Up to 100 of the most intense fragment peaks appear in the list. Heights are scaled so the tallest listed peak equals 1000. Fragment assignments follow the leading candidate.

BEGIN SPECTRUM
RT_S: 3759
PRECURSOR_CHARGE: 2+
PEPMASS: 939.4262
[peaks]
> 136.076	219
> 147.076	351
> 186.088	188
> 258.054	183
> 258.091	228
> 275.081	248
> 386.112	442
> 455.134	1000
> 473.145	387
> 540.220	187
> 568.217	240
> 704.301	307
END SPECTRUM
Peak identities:
y1 +Q: 147.076
y7: 704.301
b3 +C(pyrocam)GG: 258.054
b4 +Q: 386.112
b5 +S: 473.145
b5-H2O: 455.134
b6-H2O: 568.217
internal-GQ: 186.088
internal-PC(cam): 258.091
Proposed sequence: C(pyrocam)GGQSISVTSITPC(cam)AAGTQ
Confidence: possible
Other possibilities: n/a
Observed mass: 1876.838 Da

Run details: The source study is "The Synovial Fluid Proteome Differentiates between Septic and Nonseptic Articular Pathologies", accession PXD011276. Taxonomy: Equus caballus. The study profiles the equine synovial fluid proteome to find protein markers that separate septic from non-septic joint disease, and osteoarthritis from osteochondrosis. Synovial fluid from clinically diagnosed horses and from healthy abattoir joints was compared by label-free quantitative proteomics. The runs here cover the healthy, osteoarthritis and osteochondrosis groups. Experimental condition: material: synovial fluid; health: healthy; collection: post mortem, abattoir; extract: ProteoMiner low-abundance protein enrichment, on-bead tryptic digest. The digestion used trypsin. The measurements were made on Q Exactive.